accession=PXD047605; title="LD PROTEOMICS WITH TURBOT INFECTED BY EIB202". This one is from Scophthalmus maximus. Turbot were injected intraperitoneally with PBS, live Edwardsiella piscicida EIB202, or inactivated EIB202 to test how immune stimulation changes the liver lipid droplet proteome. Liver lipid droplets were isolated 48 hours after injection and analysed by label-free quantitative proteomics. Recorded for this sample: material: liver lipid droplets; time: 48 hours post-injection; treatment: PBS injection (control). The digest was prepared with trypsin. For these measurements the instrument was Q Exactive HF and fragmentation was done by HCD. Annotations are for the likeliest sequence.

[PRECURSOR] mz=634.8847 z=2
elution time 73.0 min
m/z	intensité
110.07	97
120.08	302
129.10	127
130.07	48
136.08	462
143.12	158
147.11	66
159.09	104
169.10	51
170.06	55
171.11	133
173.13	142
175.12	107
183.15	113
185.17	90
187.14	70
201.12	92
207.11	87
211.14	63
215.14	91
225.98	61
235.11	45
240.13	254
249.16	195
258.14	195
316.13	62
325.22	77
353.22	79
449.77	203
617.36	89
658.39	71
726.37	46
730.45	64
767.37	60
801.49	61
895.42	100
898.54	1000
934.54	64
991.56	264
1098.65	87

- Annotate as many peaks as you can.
  175.12 = y1 +R, 617.36 = y5, 730.45 = y6 +L, 801.49 = y7 +A, 898.54 = y8 +P, 449.77 = y8++, 1098.65 = y10 +SL, 171.11 = b2 +GL, 258.14 = b3 +S, 240.13 = b3-H2O, 353.22 = b4-H2O, 143.12 = a2, 169.10 = int(PA), 173.13 = int(LS-CO), 183.15 = int(LP-CO), 201.12 = int(LS), 211.14 = int(LP)

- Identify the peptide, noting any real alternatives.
  GLSLPALLEVTR (99%)

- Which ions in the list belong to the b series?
  b2 and b3.